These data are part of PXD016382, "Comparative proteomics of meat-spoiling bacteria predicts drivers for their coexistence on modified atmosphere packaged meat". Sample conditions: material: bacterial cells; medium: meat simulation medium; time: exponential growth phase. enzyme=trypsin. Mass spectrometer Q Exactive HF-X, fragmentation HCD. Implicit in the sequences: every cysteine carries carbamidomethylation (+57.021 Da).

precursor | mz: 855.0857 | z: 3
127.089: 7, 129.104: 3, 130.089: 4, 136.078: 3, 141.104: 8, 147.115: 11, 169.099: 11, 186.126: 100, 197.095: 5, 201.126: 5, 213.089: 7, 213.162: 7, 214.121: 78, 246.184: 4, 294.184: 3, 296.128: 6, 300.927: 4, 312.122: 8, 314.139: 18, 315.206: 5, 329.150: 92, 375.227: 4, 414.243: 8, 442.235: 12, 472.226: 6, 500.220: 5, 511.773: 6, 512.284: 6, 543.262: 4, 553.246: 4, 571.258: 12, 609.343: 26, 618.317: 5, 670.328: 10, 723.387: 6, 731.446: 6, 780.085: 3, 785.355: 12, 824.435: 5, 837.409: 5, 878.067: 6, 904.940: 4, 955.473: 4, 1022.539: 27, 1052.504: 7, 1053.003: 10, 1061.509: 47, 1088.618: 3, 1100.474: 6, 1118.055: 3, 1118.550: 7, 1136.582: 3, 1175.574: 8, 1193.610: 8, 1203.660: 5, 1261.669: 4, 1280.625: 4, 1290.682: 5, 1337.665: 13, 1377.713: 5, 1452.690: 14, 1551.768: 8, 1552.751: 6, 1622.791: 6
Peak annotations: y1 +K = 147.115, y2 +V = 246.184, y3 +E = 375.227, y4 +H = 512.284, y5 +P = 609.343, y6 +N = 723.387, y7 +T = 824.435, y9 +PT = 1022.539, y9++ = 511.773, y10 +N = 1136.582, y11 +G = 1193.610, y13 +GS = 1337.665, y14 +D = 1452.690, y15 +V = 1551.768, y16 +A = 1622.791, y17++ +W = 904.940, y18++ +T = 955.473, y20++ +PD = 1061.509, y21++ +I = 1118.055, y22++ +D = 1175.574, b2 +NV = 214.121, b3 +D = 329.150, b4 +I = 442.235, y1-H2O = 129.104, y1-NH3 = 130.089, y20-H2O++ = 1052.504, y20-NH3++ = 1053.003, b2-NH3 = 197.095, b3-NH3 = 312.122, a2 = 186.126, a4 = 414.243, int PD = 213.089, int PDT-H2O = 296.128, int PDT = 314.139, int WAVD = 472.226, int PDTW = 500.220, int PDTWA = 571.258, int PDTWAV = 670.328, y21++ isotope = 1118.550
Proposed sequence: NVDIPDTWAVDGSGNPTTNPHEVK, probability 0.99
Modifications: none; Precursor mass error: +14.3 ppm; Bonds covered: 19 of 23; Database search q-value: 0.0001; From protein: Ureidoglycolate dehydrogenase (allD, A0AAW9JWC5); Position in protein: 198-221; Protein's organism: Carnobacterium maltaromaticum; Neutral mass: 2562.235 Da; Residues whose order the peaks leave open: N1-V2, P5-D6, G12-S13, P16-T17